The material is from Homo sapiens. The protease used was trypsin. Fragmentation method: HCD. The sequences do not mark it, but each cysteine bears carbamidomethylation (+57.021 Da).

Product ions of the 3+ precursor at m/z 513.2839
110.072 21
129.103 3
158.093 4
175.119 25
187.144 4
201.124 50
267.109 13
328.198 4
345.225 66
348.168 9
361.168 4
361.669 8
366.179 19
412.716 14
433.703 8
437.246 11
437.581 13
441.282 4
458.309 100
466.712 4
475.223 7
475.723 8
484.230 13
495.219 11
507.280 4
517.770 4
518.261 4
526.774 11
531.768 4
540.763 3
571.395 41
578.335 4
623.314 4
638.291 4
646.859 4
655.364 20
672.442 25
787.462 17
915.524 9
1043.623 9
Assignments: 175.119: y1, 345.225: y3, 458.309: y4, 571.395: y5, 672.442: y6, 787.462: y7, 915.524: y8, 1043.623: y9, 655.364: y11(2+), 437.246: y11(3+), 366.179: b3, 495.219: b4, 623.314: b5, 433.703: b7(2+), 484.230: b8(2+), 540.763: b9(2+), 158.093: y1-17, 328.198: y3-17, 441.282: y4-17, 646.859: y11-17(2+), 348.168: b3-18, 475.223: b8-18(2+), 531.768: b9-18(2+), 201.124: a2, 507.280: precursor-18(3+), 267.109: internal-HE, 110.072: Imm-H, 437.581: y11(3+) isotope, 475.723: b8-18(2+) isotope
Top candidate: DIHEKQDTLIGLR [0.99]
Modifications: none; Elemental formula: C66H112N20O22; Calculated monoisotopic mass: 1536.8260 Da; Mass error: +2.5 ppm; Explained intensity: 89%; Backbone bonds with an ion: 10 of 12; Taxon: Homo sapiens; Observed mass: 1536.830 Da; Order not fixed by the main ion series: D1-I2, G11-L12